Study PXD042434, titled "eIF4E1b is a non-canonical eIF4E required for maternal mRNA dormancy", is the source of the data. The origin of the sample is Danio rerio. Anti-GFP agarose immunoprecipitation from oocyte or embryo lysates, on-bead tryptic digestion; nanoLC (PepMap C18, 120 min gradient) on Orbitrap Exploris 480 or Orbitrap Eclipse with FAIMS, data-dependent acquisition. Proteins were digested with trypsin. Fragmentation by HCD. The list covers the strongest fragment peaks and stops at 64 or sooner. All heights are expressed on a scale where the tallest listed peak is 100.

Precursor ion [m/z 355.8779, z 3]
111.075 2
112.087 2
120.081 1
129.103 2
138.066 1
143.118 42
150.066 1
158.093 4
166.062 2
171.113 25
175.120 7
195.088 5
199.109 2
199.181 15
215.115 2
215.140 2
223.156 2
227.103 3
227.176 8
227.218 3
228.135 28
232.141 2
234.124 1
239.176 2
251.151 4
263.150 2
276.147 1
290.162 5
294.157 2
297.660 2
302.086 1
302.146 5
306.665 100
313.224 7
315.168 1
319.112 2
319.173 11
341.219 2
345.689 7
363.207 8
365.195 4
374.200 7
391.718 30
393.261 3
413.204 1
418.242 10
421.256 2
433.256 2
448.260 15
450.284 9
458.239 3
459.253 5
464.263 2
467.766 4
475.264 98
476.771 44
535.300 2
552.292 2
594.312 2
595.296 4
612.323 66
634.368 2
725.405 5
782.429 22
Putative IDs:
1. LGLGLHGVSGR, secure, 99%
Modified residues: none
Elemental formula: C46H80N16O13
Monoisotopic mass: 1064.6091 Da
Matched intensity: 85%
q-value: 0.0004
Specificity: one end was not made by the enzyme
Order not shown by the fragments: none
Peaks accounted for:
| m/z | ion |
|---|---|
| 112.087 | R-NH3 immonium |
| 143.118 | a2 |
| 158.093 | y1-NH3 |
| 171.113 | b2 |
| 175.120 | y1 |
| 195.088 | int(HG) |
| 215.115 | y2-NH3 |
| 223.156 | int(LH-CO) |
| 228.135 | int(GLG) |
| 232.141 | y2 |
| 251.151 | int(LH) |
| 294.157 | int(HGV) |
| 297.660 | y6-H2O^2 |
| 302.146 | y3-NH3 |
| 306.665 | y6^2 |
| 313.224 | a4 |
| 319.173 | y3 |
| 341.219 | b4 |
| 363.207 | y7^2 |
| 365.195 | int(GLHG) |
| 391.718 | y8^2 |
| 418.242 | y4 |
| 421.256 | int(LGLH) |
| 448.260 | y9^2 |
| 458.239 | y5-NH3 |
| 467.766 | y10-H2O^2 |
| 475.264 | y5 |
| 476.771 | y10^2 |
| 594.312 | y6-H2O |
| 595.296 | y6-NH3 |
| 612.323 | y6 |
| 725.405 | y7 |
| 782.429 | y8 |